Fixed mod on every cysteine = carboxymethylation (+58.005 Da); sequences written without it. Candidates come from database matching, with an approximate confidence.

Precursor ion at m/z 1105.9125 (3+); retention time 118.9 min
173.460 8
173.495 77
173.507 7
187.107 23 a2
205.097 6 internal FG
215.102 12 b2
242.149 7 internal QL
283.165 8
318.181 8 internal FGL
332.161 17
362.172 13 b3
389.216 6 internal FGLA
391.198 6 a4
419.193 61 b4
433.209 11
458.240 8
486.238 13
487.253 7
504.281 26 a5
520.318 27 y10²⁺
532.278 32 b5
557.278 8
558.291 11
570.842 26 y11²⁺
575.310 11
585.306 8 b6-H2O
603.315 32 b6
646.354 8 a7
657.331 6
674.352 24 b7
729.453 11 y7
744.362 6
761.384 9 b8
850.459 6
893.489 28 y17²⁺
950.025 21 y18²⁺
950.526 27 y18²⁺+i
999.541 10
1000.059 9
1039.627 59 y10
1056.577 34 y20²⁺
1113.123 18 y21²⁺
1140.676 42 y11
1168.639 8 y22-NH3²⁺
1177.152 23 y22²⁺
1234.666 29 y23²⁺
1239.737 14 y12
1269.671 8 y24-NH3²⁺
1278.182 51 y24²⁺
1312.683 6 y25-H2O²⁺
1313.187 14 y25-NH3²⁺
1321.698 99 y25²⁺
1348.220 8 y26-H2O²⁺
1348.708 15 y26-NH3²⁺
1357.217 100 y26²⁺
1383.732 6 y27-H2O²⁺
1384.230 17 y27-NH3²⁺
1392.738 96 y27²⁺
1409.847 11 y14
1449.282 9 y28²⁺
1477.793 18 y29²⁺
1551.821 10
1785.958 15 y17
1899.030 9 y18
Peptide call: DVFGLAASSDQLNVISCQGLVTPGRP[Oxidation]GISLVK
Estimated probability: 65%
Not ruled out: another sequence or form, 35%

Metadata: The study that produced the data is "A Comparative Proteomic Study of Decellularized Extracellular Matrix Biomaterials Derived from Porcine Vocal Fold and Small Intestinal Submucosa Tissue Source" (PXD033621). Sample organism: Sus scrofa. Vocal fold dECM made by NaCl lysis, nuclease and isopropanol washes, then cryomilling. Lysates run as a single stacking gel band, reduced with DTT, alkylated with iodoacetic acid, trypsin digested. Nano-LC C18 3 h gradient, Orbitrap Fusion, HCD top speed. Experimental condition: material: vocal fold; treatment: native (not decellularized). Digest: trypsin. Measured on Orbitrap Fusion.